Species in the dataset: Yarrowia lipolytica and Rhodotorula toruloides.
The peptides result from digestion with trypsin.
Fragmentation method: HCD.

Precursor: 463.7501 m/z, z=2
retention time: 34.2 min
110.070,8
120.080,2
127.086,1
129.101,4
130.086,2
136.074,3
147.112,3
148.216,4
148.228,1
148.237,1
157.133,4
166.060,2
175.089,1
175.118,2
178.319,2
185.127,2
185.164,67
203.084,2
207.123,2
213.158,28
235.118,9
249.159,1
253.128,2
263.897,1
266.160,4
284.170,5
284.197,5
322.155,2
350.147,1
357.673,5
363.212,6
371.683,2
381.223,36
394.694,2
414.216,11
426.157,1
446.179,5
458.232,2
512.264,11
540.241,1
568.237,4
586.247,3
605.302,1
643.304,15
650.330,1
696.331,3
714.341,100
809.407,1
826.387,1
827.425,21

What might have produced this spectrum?
VLAMMPHK (prob. 99%)

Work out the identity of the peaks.
| m/z | ion |
|---|---|
| 714.341 | y6 |
| 185.164 | a2 |
| 381.223 | y3 |
| 213.158 | b2 |
| 827.425 | y7 |
| 643.304 | y5 |
| 414.216 | y7^2 |
| 512.264 | y4 |
| 235.118 | internal PH |
| 110.070 | immonium H |
| 363.212 | y3-18 |
| 284.170 | y2 |
| 357.673 | y6^2 |
| 284.197 | b3 |
| 266.160 | y2-18 |
| 129.101 | y1-18 |
| 157.133 | internal LA-28 |
| 147.112 | y1 |
| 185.127 | internal LA |
| 207.123 | internal PH-28 |
| 130.086 | y1-17 |
| 203.084 | internal AM |
| 322.155 | y5^2 |
| 175.089 | internal AM-28 |

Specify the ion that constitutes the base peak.
The signal at m/z 714.341 corresponds to y6, namely the last 6 residues (AMMPHK), charge 1+.

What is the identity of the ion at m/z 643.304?
At m/z 643.304 the ion is y5, which denotes the last 5 residues (MMPHK), charge 1+.

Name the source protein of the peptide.
Phosphoribosylformylglycinamidine synthase (RHTO0S_05e01354g, A0A061ARW5, Rhodotorula toruloides), residues 1325 to 1332 (shared; other genes: 1).